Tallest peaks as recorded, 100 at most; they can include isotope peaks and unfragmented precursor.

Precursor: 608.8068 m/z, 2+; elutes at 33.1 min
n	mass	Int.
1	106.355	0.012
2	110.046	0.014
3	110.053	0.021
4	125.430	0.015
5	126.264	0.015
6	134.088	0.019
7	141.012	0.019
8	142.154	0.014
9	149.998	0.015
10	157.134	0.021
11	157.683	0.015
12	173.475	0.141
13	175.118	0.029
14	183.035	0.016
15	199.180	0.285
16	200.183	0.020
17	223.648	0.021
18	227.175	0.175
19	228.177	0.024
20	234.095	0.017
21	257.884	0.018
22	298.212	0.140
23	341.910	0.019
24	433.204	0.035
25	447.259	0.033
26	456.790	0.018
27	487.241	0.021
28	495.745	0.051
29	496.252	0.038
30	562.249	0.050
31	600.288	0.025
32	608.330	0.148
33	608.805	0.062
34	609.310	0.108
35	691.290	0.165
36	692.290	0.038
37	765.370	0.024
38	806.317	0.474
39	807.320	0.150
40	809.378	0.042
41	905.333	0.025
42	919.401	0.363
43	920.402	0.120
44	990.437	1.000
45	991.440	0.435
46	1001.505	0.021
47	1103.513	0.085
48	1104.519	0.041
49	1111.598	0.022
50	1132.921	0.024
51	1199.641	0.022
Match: LLALDEEEER, almost certain, 99%
Mods: none
Molecular formula: C51H85N13O21
Calculated mass: 1215.5983 Da
Precursor error: +0.6 ppm
Share of listed intensity explained: 79%
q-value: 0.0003
From protein: Nucleolar GTP-binding protein 1 (nog1, B6K864)
Neutral mass: 1215.599 Da
Peak identities:
175.118,y1
199.180,a2
200.183,a2 M+1
227.175,b2
228.177,b2 M+1
298.212,b3
433.204,y3
562.249,y4
600.288,precursor-17(2+)
608.805,precursor(2+)
691.290,y5
692.290,y5 M+1
806.317,y6
807.320,y6 M+1
919.401,y7
920.402,y7 M+1
990.437,y8
991.440,y8 M+1
1103.513,y9
1104.519,y9 M+1

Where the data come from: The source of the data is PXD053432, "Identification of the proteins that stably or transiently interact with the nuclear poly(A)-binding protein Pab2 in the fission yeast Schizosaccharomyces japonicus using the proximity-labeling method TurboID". Origin (species): Schizosaccharomyces japonicus. Conditions of this sample: material: vegetative cells; genotype: Pab2-TurboID fusion; treatment: bait: Pab2-TurboID proximity labeling; extract: streptavidin enrichment of biotinylated proteins. Digested with trypsin. Acquisition: HCD on Orbitrap Fusion.